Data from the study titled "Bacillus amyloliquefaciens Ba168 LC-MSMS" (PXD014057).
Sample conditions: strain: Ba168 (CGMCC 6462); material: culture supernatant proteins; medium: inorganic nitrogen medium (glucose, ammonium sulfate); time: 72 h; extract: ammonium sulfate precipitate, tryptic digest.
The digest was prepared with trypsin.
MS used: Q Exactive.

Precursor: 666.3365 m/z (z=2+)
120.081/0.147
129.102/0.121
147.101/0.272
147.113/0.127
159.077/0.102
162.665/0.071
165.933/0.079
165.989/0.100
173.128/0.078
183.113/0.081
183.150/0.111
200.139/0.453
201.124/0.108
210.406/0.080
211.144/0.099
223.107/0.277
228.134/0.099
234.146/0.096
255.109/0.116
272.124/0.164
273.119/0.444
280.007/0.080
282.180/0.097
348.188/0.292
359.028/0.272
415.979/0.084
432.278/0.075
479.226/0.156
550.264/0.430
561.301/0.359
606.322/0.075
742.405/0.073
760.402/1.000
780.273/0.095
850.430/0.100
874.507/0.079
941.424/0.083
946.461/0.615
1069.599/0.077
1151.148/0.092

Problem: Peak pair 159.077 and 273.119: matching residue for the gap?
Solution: The step is 114.042; asparagine (N) has residue mass 114.043 and matches it.

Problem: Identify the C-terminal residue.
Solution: It is lysine (K).

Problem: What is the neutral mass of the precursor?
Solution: Using (m/z − 1.00728) × 2, the mass is 1330.658 Da.

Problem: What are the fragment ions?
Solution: 147.113 (y1 +K) | 234.146 (y2 +S) | 348.188 (y3 +N) | 479.226 (y4 +M) | 550.264 (y5 +A) | 760.402 (y7 +PI) | 946.461 (y9 +GE) | 159.077 (b2 +AS) | 273.119 (b3 +N) | 129.102 (y1-H2O) | 255.109 (b3-H2O) | 183.150 (int(PI-CO)) | 200.139 (int(NI-CO)) | 211.144 (int(PI)) | 228.134 (int(NI)) | 282.180 (int(PIA))

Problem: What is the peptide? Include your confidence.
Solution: ASNIGEPIAMNSK
Match probability: 99%